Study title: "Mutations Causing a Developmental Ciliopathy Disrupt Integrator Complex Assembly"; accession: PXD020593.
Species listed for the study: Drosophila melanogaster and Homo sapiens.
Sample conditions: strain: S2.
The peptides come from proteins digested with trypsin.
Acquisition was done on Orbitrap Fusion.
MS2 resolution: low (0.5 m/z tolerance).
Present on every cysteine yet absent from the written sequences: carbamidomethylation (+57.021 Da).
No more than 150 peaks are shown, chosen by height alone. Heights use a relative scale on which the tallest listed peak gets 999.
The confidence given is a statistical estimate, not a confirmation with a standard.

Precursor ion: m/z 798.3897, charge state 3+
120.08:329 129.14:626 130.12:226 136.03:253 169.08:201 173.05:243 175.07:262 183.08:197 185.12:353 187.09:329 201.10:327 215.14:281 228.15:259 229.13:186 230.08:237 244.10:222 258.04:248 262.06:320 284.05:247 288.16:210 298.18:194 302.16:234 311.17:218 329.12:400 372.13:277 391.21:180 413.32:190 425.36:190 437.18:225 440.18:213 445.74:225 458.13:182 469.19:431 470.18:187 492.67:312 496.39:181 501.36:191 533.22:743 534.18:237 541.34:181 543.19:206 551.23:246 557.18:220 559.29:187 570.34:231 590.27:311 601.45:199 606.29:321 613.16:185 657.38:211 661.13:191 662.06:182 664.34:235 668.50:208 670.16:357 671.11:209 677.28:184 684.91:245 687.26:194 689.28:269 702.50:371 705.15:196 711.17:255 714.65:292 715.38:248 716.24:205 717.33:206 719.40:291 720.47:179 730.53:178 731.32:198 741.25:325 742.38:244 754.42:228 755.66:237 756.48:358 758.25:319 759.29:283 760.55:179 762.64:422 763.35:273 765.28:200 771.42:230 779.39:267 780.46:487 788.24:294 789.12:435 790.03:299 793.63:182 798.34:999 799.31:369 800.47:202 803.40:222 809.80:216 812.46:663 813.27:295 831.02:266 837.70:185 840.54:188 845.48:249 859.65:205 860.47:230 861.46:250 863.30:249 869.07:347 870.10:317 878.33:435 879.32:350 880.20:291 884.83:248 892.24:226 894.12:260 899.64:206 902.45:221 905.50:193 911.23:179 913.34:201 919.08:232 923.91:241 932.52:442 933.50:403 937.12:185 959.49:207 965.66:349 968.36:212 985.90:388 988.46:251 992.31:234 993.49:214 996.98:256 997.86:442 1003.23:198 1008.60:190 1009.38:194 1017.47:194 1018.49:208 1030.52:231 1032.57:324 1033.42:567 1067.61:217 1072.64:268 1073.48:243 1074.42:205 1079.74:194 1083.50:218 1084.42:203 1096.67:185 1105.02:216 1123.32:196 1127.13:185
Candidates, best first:
- GGITAEQIVSYLEQYAHPNM[Oxidation]R, almost certain, 99%
Modified residues: oxidation on M20
Chemical formula: C104H161N29O34S
Calculated monoisotopic mass: 2392.1481 Da
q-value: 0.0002
From protein: General transcription factor IIH subunit 4 (mrn, Q9VUR1)
Species: Drosophila melanogaster
Precursor neutral mass: 2392.147 Da
Order taken from the database: G1-I3, A5-Q7, V9-S10, Y11-E13, Q14-Y15, P18-M20
Labelled peaks: y1 175.07; y4 533.22; y5 670.16; y6 741.25; y8 1032.57; y11^2 719.40; y13^2 812.46; y14^2 869.07; y18^2 1083.50; b3 228.15; b4 329.12; b7 657.38; b4-18 311.17; imm. Y 136.03; y4 M+1 534.18